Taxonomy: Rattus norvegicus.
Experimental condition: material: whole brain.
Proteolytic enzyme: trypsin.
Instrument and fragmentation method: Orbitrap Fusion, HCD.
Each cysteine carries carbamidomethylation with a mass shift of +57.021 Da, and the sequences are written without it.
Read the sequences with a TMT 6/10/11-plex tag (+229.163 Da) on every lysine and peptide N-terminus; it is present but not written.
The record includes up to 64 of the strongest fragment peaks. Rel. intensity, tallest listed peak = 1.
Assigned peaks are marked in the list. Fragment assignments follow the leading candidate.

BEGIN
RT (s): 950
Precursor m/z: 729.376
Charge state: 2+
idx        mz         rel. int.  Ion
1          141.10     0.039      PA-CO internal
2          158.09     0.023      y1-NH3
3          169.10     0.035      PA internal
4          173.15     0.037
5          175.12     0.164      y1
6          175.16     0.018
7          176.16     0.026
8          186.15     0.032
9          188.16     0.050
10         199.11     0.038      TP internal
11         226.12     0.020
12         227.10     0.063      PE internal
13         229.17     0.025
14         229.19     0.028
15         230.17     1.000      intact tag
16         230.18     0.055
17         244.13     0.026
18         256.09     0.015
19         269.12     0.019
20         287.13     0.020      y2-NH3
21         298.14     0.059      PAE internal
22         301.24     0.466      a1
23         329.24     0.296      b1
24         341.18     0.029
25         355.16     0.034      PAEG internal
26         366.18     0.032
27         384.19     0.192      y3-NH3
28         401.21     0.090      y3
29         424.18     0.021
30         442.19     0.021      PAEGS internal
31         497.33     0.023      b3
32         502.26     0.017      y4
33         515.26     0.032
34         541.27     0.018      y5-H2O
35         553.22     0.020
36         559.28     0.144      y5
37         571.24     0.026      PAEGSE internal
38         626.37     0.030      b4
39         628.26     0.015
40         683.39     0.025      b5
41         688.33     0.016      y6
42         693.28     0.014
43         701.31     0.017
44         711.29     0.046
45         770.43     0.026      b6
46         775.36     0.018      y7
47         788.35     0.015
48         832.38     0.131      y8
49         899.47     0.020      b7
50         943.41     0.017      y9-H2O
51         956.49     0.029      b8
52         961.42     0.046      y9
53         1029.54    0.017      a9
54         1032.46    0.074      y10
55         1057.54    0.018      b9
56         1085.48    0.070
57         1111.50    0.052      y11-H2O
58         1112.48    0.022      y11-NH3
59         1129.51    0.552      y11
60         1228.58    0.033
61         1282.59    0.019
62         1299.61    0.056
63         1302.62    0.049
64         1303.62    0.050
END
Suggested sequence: VPAEGSEGTPER
Est. probability: 0.99
Chemical formula: C58[13C]4H101N16[15N]O23 | Calculated monoisotopic mass: 1456.7361 Da | Share of listed intensity explained: 82% | Stretches of unproven order: P10-E11